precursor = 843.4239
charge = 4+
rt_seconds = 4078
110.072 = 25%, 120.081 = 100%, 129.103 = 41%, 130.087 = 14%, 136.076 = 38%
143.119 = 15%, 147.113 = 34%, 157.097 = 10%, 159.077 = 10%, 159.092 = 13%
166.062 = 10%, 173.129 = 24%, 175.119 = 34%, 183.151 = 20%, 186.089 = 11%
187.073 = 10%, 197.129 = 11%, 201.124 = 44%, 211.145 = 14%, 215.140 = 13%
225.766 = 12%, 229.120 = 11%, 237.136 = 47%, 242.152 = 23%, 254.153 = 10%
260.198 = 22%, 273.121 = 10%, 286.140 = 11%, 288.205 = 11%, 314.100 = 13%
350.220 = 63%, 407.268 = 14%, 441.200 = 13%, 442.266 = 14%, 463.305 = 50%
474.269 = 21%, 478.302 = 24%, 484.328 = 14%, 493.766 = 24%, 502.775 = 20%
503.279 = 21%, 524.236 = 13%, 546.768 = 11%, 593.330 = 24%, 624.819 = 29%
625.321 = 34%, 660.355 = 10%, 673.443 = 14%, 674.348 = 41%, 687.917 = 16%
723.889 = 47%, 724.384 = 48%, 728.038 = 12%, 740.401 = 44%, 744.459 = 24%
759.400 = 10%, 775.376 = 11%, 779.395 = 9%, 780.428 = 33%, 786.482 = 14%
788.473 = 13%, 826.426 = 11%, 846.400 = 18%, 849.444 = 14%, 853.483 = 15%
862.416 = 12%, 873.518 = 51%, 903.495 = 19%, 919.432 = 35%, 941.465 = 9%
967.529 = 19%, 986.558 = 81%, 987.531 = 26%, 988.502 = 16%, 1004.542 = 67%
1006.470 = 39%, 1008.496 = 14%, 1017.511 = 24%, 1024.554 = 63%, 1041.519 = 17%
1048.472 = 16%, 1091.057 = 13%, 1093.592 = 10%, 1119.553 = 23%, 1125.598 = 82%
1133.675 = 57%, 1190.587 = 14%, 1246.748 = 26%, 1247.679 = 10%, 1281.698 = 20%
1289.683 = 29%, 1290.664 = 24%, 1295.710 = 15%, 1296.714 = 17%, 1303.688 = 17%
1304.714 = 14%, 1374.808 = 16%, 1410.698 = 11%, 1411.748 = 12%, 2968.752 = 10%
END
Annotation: 175.12 -> y1 +R | 288.21 -> y2 +L | 474.27 -> y4 +GE | 775.38 -> y6 +WD | 862.42 -> y7 +S | 919.43 -> y8 +G | 1006.47 -> y9 +S | 1119.55 -> y10 +L | 1190.59 -> y11 +A | 759.40 -> b7 | 503.28 -> b9 2+ +FV | 624.82 -> b11 2+ +QD | 674.35 -> b12 2+ +V | 723.89 -> b13 2+ +V | 780.43 -> b14 2+ +I | 1017.51 -> b19 2+ | 1091.06 -> b20 2+ +F | 229.12 -> y4-NH3 2+ | 286.14 -> y5-H2O 2+ | 987.53 -> b9-H2O | 988.50 -> b9-NH3 | 1008.50 -> b19-H2O 2+ | 110.07 -> imm H | 120.08 -> imm F | 159.09 -> imm W | 625.32 -> b11 2+ isotope | 724.38 -> b13 2+ isotope
Candidate sequences:
1. RLTGHGHFVQDVVISSDGQFALSGSWDGELR, toss-up
2. RLTGHGHFVQDVVLSSDGQFALSGSWDGELR, long shot
Observed mass: 3369.666 Da

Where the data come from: The biological material was derived from Triticum aestivum. Experimental condition: material: protoplasts; genotype: transient expression of TaSGT1-GFP; treatment: bait TaSGT1-GFP; time: 16 h after transfection; extract: immunoprecipitation eluate. Enzymatic digestion was performed using trypsin. Precursors were fragmented using HCD.